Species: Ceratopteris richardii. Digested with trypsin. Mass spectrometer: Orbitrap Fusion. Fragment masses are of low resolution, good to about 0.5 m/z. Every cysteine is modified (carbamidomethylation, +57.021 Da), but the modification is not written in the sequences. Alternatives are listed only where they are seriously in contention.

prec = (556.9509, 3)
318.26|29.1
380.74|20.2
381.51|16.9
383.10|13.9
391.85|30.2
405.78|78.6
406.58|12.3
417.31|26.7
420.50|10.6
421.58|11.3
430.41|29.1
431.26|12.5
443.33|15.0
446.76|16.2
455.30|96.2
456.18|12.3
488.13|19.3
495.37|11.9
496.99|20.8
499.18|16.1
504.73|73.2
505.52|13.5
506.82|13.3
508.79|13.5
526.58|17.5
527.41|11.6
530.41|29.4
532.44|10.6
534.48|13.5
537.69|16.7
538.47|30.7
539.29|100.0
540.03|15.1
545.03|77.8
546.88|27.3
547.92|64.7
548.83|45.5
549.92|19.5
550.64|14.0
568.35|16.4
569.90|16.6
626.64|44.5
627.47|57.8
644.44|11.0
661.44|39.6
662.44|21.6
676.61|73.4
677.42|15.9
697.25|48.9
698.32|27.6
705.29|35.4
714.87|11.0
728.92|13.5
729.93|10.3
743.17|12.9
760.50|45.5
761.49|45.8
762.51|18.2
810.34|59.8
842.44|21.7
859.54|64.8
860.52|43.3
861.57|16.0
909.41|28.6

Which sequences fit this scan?
- DHTDNNIVVMLVGNK (prob. 99%)

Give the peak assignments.
y3 +GNK = 318.26, y4 +V = 417.31, y5 +L = 530.41, y6 +M = 661.44, y7 +V = 760.50, y7(2+) = 380.74, y8 +V = 859.54, y8(2+) = 430.41, b6 = 697.25, b7 +I = 810.34, b7(2+) = 405.78, b8 +V = 909.41, b8(2+) = 455.30, b9(2+) +V = 504.73, b12(2+) +MLV = 676.61, b13(2+) +G = 705.29, y6 isotope = 662.44, b6 isotope = 698.32, y8 isotope = 860.52

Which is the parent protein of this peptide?
Uncharacterized protein (KP509_34G031100, A0A8T2QJV1), residues 112 to 126; number of other genes with the same peptide: 2.

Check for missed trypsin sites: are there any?
Count: 0.

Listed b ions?
b6, b7, b8, b9, b12 and b13.